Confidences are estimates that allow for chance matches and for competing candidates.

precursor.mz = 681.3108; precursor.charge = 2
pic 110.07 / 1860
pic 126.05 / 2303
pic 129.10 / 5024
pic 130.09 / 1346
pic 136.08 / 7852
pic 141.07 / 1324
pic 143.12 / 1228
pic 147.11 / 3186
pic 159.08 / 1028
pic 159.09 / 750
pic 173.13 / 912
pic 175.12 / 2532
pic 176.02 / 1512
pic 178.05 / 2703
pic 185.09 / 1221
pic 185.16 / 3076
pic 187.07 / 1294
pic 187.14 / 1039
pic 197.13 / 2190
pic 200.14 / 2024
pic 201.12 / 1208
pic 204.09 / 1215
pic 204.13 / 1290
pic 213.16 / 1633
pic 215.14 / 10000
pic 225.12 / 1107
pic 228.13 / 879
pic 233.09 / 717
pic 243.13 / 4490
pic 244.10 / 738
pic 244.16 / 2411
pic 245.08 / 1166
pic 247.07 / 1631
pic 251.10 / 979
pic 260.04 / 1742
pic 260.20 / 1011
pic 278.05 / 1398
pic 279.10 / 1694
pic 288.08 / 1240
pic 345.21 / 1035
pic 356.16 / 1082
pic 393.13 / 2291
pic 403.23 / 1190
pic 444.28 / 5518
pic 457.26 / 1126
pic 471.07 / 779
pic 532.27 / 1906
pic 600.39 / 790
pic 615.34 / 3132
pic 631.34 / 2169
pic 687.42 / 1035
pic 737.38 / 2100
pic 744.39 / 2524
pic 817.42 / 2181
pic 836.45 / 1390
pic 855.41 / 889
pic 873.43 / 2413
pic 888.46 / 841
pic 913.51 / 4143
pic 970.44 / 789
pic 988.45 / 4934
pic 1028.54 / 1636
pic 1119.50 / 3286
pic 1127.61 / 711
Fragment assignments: 147.11 (y_1+), 260.20 (y_2+), 444.28 (y_4+), 615.34 (y_6+), 744.39 (y_7+), 873.43 (y_8+), 988.45 (y_9+), 1119.50 (y_10+), 243.13 (b_2+), 129.10 (y_1-H2O+), 130.09 (y_1-NH3+), 855.41 (y_8-H2O+), 970.44 (y_9-H2O+), 225.12 (b_2-H2O+), 356.16 (b_3-H2O+), 215.14 (a_2+)
Proposed sequence: ELMDEEGNPSLK
Probability correct: 90%
Modifications: none
Error: -8.1 ppm
Intensity explained: 39%
Backbone bonds with an ion: 8 of 11
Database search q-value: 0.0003
Observed mass: 1360.607 Da
Order not shown by the fragments: E1-L2, G7-N8, P9-S10

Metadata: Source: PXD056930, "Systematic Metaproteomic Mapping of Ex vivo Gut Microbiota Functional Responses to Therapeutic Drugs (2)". Experimental condition: organism: human gut metagenome; material: feces (ex vivo cultured gut microbiota). The protein sample was treated with trypsin for digestion. Instrument: Orbitrap Exploris 480 (fragmentation by HCD).